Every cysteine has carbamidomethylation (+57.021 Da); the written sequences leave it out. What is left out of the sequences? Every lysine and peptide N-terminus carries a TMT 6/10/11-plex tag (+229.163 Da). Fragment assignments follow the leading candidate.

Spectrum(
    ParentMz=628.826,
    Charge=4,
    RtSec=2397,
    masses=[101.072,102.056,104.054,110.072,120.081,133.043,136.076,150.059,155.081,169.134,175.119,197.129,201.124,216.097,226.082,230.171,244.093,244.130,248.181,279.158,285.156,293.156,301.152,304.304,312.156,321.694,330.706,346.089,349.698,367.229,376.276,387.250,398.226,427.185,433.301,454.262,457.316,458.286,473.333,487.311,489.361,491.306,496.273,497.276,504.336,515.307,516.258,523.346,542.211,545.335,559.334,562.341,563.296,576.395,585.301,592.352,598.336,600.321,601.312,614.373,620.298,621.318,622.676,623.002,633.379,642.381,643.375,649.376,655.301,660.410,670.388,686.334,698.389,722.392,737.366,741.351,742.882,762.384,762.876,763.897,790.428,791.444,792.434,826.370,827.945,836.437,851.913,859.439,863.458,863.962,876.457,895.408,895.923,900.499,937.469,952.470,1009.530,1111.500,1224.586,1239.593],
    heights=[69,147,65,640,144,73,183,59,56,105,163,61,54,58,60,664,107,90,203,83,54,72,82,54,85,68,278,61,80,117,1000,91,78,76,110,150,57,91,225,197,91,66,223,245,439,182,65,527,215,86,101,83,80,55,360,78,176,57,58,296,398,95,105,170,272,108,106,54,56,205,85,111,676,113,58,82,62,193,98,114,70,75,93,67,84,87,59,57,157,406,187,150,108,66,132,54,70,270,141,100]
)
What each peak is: 376.276 (y1 +K); 504.336 (y2 +Q); 633.379 (y3 +E); 876.457 (y5 +NE); 859.439 (y13 2+); 367.229 (b1 +H); 454.262 (b2 +S); 585.301 (b3 +M); 293.156 (b3 2+); 698.389 (b4 +L); 349.698 (b4 2+); 398.226 (b5 2+ +P); 1009.530 (b7 +VD); 1239.593 (b9 +DD); 620.298 (b9 2+); 762.384 (b12 2+ +ING); 487.311 (y2-NH3); 496.273 (b7-H2O 2+); 670.388 (a4); 285.156 (int(ING)); 312.156 (int(PVD)); 346.089 (int(DDD)); 427.185 (int(PVDD)); 542.211 (int(PVDDD)); 101.072 (immonium Q); 102.056 (immonium E); 104.054 (immonium M); 110.072 (immonium H); 230.171 (tag ion)
Hits:
  HSMLPVDDDINGLNEEQK (prob. 99%)
Theoretical neutral mass: 2511.2681 Da
Bonds covered: 12 of 17
Protein match: Isovaleryl-CoA dehydrogenase, mitochondrial (Ivd, P12007)
Protein positions: 31-48
Organism: Rattus norvegicus
Observed mass: 2511.275 Da
Specificity: one end was not made by the enzyme

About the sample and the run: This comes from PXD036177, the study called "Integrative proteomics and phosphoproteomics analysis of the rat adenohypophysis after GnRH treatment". The sample comes from Rattus norvegicus. Experimental condition: material: adenohypophysis; multiplexed conditions: negative control and GnRH (gonadorelin) treated. Proteins were subjected to digestion with trypsin. Recorded with HCD fragmentation (instrument: Q Exactive HF).